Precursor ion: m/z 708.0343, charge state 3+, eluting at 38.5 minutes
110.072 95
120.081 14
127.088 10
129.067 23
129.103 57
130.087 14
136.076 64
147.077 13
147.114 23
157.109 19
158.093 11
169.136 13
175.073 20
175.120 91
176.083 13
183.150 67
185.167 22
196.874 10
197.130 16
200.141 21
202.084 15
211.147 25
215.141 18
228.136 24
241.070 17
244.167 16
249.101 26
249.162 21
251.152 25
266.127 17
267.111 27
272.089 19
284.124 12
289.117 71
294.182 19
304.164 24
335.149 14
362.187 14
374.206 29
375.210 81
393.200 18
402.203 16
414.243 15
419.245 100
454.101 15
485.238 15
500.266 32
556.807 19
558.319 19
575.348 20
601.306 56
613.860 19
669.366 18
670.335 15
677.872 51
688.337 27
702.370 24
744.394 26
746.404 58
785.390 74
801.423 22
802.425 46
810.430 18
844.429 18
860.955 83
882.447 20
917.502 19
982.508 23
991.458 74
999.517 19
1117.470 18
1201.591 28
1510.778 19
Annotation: 175.120 -> y1; 419.245 -> y3; 575.348 -> y4; 999.517 -> y8; 500.266 -> y8++; 556.807 -> y9++; 677.872 -> y11++; 746.404 -> y12++; 810.430 -> y13++; 860.955 -> y14++; 917.502 -> y15++; 175.073 -> b2; 289.117 -> b3; 402.203 -> b4; 157.109 -> y1-H2O; 158.093 -> y1-NH3; 558.319 -> y4-NH3; 744.394 -> y6-NH3; 669.366 -> y11-NH3++; 801.423 -> y13-H2O++; 272.089 -> b3-NH3; 485.238 -> b5-H2O; 147.077 -> a2; 374.206 -> a4; 702.370 -> p-NH3+++; 110.072 -> imm H; 120.081 -> imm F
Match: SSNLTQHQ[Deamidated]LLHTGERPFR
Assignment confidence: secure, 99%
Mods: deamidation on Q8; Formula: C91H144N30O29; Calculated monoisotopic mass: 2121.0715 Da; Cleavages seen: 11 of 17

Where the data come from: organism=Homo sapiens. Precursors were fragmented using HCD.